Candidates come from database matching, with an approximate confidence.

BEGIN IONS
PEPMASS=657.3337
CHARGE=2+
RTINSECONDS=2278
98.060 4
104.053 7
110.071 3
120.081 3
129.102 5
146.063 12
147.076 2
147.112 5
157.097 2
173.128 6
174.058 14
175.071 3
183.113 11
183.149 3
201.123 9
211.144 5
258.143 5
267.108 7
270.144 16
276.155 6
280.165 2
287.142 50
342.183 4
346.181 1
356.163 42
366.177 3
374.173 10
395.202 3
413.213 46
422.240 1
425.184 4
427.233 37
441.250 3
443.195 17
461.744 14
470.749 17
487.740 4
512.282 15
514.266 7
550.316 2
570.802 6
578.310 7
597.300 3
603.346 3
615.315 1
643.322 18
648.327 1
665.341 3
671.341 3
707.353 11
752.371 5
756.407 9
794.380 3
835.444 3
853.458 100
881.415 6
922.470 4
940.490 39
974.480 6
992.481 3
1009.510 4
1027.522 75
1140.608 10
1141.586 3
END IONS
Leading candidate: [Acetyl]-MISSPLMVHEK - secure, 99%
Molecular formula: C57H96N14O17S2 | Precursor mass error: +0.7 ppm | Bond coverage: 10 of 10 | Measured neutral mass: 1312.653 Da
Fragment matches:
104.053,immonium M
110.071,immonium H
129.102,y1-H2O
146.063,a1
147.076,int(SS-CO)
147.112,y1
173.128,int(IS-CO)
174.058,b1
175.071,int(SS)
183.113,int(IS-H2O)
183.149,int(PL-CO)
201.123,int(IS)
211.144,int(PL)
258.143,y2-H2O
267.108,int(HE)
276.155,y2
287.142,b2
342.183,int(PLM)
346.181,a3
356.163,b3-H2O
366.177,int(VHE)
374.173,b3
395.202,y3-H2O
413.213,y3
427.233,y7++
441.250,int(PLMV)
443.195,b4-H2O
461.744,y8-H2O++
470.749,y8++
512.282,y4
514.266,y9++
570.802,y10++
578.310,int(PLMVH)
643.322,y5
648.327,prec-H2O++
671.341,b6
707.353,int(PLMVHE)
756.407,y6
835.444,y7-H2O
853.458,y7
940.490,y8
1009.510,y9-H2O
1027.522,y9
1140.608,y10

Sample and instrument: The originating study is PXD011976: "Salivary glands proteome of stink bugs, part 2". The specimen is from Nezara viridula. Enzyme: trypsin. The instrument used was Q Exactive Plus.